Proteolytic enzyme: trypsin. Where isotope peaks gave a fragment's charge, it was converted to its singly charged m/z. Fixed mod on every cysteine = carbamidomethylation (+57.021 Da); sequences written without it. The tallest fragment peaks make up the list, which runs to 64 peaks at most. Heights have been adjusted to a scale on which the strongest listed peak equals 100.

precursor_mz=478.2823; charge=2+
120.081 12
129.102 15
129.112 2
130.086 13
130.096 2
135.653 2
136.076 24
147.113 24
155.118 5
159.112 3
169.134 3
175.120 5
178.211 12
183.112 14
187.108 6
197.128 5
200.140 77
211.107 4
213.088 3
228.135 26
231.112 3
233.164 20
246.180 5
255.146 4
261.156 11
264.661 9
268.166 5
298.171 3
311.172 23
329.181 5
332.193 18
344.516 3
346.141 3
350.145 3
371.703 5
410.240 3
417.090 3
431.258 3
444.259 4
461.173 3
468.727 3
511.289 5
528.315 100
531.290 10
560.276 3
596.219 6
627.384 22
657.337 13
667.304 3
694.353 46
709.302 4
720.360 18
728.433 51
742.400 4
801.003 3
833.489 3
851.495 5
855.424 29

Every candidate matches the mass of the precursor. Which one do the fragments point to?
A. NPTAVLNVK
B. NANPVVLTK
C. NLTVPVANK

C, namely NLTVPVANK. How many b and y ions match? 2 for A, 1 for B and 10 for C.

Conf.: 0.99
Explained peaks: [(129.102, "y1-H2O"), (130.086, "y1-NH3"), (147.113, "y1"), (169.134, "VP-CO internal"), (197.128, "VP internal"), (200.140, "a2"), (211.107, "b2-NH3"), (228.135, "b2"), (261.156, "y2"), (264.661, "y5++"), (268.166, "PVA internal"), (311.172, "b3-H2O"), (329.181, "b3"), (332.193, "y3"), (410.240, "b4-H2O"), (431.258, "y4"), (511.289, "y5-NH3"), (528.315, "y5"), (627.384, "y6"), (728.433, "y7")]